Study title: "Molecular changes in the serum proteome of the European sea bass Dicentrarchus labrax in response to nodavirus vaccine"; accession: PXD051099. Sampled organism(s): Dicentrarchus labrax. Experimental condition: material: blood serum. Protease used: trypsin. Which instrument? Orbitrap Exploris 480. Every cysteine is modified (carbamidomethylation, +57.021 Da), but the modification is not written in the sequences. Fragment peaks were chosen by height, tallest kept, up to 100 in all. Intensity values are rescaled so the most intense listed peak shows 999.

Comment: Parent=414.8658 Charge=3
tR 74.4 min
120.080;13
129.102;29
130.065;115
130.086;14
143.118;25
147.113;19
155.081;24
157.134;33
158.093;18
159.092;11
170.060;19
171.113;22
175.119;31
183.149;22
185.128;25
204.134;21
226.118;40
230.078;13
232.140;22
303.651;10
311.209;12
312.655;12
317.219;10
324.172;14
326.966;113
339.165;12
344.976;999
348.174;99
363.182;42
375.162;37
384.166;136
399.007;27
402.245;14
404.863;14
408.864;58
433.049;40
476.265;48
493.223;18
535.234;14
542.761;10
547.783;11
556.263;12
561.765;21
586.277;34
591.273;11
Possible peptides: {"ASVSVLGDLMGR + a calcium ion in place of two protons (+37.947 Da) (site open)": "40%", "none of these": "60%"}
Measured neutral mass: 1241.576 Da
Peak labels: 158.093 = y1-NH3; 175.119 = y1; 232.140 = y2; 363.182 = y3; 408.864 = parent-H2O+++; 476.265 = y4; 493.223 = y9++; 542.761 = y10++; 586.277 = y11++